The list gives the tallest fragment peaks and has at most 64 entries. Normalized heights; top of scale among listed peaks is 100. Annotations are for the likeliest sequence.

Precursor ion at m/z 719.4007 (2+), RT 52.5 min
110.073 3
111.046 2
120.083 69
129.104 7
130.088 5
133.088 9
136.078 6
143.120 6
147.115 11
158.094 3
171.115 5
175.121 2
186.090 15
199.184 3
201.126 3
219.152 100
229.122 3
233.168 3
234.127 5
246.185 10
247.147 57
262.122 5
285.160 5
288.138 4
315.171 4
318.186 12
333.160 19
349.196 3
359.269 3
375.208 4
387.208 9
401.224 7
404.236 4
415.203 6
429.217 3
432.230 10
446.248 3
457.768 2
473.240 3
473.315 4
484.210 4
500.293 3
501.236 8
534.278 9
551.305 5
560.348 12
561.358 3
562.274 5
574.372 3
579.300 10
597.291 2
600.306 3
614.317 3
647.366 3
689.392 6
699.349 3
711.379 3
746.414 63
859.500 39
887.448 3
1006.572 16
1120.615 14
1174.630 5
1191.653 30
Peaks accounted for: 219.15 is a(2), 120.08 is immonium F, 746.41 is y(7), 247.15 is b(2), 859.50 is y(8), 1191.65 is y(11), 333.16 is internal ANF, 1006.57 is y(9), 186.09 is internal AN, 1120.62 is y(10), 560.35 is y(5), 318.19 is b(3), 147.12 is y(1), 432.23 is b(4), 579.30 is b(5), 246.19 is y(2), 129.10 is y(1)-H2O, 143.12 is internal VA-CO, 689.39 is y(6), 415.20 is b(4)-NH3, 262.12 is internal NF, 130.09 is y(1)-NH3, 562.27 is b(5)-NH3, 234.13 is internal NF-CO, 1174.63 is y(11)-NH3, 171.12 is internal VA, 551.31 is a(5), 285.16 is internal VAN, 473.32 is y(4), 375.21 is internal NFI, 404.24 is a(4), 315.17 is internal SNI, 359.27 is y(3), 446.25 is internal ANFI, 158.09 is internal AN-CO
Candidate peptides:
  FVANFIGESNIVK [99%]
PTMs: none
Theoretical neutral mass: 1436.7664 Da
Mass error: +14.2 ppm
Protein's organism: Carnobacterium divergens
Order taken from the database: F1-V2

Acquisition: Sample conditions: material: bacterial cells; medium: meat simulation medium; time: exponential growth phase. The sample was digested using trypsin. Mass spectrometer Q Exactive HF-X, fragmentation HCD.